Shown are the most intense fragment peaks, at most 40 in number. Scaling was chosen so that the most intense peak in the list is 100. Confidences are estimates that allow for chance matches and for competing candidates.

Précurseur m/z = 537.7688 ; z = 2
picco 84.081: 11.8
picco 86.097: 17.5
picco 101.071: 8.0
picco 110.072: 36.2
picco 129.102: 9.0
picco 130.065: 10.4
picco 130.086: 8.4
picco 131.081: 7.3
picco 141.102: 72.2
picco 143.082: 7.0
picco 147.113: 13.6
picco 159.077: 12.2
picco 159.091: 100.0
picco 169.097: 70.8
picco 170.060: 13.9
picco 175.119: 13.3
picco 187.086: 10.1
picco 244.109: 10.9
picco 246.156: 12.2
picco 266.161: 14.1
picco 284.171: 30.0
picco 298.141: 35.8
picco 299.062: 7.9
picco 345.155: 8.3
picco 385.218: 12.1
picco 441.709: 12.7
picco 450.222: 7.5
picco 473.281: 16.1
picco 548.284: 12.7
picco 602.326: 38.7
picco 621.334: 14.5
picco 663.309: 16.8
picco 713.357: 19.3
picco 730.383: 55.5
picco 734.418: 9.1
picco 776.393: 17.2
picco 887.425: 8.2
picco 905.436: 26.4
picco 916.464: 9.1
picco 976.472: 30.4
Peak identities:
175.119  y1 +R
246.156  y2 +A
473.281  y4 +NI
602.326  y5 +E
730.383  y6 +Q
916.464  y7 +W
159.077  b2 +TG
345.155  b3 +W
713.357  y6-NH3
450.222  y7-NH3++
131.081  a2
86.097  imm. L/I
101.071  imm. Q
159.091  imm. W
Match: TGWQENIAR (prob. 99%)
Modified residues: none; Precursor mass error: -2.2 ppm; Share of listed intensity explained: 38%; From protein: Cob(II)yrinic acid a,c-diamide reductase (Pden_2527, A1B520); Protein positions: 194-202; Observed mass: 1073.523 Da

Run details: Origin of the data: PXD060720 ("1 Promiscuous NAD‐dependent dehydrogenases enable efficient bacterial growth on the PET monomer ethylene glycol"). The sample was obtained from Paracoccus denitrificans SD1. Conditions of this sample: material: cells. For digestion, trypsin was used. Fragmentation was carried out by HCD, with Orbitrap Exploris 480 as the instrument.